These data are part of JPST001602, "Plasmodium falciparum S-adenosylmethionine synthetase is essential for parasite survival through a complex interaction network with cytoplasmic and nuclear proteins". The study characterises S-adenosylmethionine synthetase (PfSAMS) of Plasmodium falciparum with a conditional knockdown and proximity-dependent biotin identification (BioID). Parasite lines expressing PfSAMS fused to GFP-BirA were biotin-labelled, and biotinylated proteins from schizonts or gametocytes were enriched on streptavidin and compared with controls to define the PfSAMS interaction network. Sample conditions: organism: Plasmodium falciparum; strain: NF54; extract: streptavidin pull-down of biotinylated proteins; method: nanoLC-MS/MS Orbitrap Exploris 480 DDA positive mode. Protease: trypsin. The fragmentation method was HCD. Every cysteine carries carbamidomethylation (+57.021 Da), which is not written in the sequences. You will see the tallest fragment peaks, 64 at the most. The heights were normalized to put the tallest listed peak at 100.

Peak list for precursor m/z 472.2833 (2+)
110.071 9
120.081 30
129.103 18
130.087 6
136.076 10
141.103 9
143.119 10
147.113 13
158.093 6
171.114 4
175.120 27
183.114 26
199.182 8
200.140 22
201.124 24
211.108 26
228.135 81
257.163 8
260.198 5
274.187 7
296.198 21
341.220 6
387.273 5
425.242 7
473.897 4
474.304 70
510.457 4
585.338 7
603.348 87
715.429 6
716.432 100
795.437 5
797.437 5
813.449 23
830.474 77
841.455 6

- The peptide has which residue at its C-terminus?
  Residue: arginine (R).

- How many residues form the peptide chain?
  The peptide is 8 residues long.

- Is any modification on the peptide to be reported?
  None.

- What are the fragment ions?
  y1 175.12
y2 274.19
y3 387.27
y4 474.30
y5 603.35
y6 716.43
y7 830.47
b2 228.14
b3 341.22
y1-NH3 158.09
y2-NH3 257.16
y5-H2O 585.34
y7-NH3 813.45
b2-NH3 211.11
a2 200.14
int SL-H2O 183.11
int SL 201.12

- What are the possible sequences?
  INIESLVR
How sure: confident

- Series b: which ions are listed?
  b2 and b3.

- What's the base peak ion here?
  You are looking at y6 at m/z 716.432, which corresponds to the last 6 residues (IESLVR), charge 1+.

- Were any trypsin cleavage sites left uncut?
  No.

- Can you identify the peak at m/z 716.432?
  The ion y6 accounts for m/z 716.432: the last 6 residues (IESLVR), charge 1+.